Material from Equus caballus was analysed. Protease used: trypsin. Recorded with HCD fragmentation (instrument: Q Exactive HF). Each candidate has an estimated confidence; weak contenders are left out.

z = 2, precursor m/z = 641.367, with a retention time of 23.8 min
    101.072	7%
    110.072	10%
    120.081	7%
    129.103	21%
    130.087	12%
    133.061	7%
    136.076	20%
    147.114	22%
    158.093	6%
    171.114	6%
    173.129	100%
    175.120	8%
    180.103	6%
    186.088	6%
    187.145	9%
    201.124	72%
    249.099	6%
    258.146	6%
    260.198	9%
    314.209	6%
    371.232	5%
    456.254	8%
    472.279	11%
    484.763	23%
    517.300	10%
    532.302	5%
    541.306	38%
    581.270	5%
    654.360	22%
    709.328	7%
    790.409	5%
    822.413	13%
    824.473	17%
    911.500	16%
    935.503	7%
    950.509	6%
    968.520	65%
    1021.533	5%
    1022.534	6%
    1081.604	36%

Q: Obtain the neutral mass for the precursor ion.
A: The value is 1280.719 Da, the product of (m/z − 1.00728) and 2.

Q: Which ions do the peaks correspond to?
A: Imm-Q (101.072); Imm-H (110.072); y1-H2O+ (129.103); y1-NH3+ (130.087); y1+ (147.114); internal LG (171.114); a2+ (173.129); b2+ (201.124); internal LGS (258.146); y2+ (260.198); b3+ (314.209); b4+ (371.232); y8++ (456.254); y9++ (484.763); y4+ (517.300); y10-H2O++ (532.302); y10++ (541.306); y5+ (654.360); y7+ (824.473); y8+ (911.500); y9-H2O+ (950.509); y9+ (968.520); b10+ (1022.534); y10+ (1081.604)

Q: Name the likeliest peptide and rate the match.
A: SLLGSGIHEQLK, probability 99%

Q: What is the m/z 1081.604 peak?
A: That's y10+ at m/z 1081.604, in other words the last 10 residues (LGSGIHEQLK), charge 1+.